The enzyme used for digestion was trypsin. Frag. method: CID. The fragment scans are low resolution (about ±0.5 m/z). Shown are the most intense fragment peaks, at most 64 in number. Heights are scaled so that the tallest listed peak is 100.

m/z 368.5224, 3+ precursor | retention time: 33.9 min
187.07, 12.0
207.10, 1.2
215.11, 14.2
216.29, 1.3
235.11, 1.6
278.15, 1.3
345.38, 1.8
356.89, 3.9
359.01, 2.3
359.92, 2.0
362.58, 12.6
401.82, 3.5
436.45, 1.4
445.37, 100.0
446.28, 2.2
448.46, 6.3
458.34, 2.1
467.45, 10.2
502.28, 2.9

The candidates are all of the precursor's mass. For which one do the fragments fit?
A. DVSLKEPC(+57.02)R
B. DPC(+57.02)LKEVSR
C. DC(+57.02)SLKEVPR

DVSLKEPC(+57.02)R, listed as A.

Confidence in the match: secure
Assigned peaks:
m/z 187.07: a2
m/z 215.11: b2
m/z 362.58: p-H2O 3+
m/z 401.82: y6 2+
m/z 445.37: y7 2+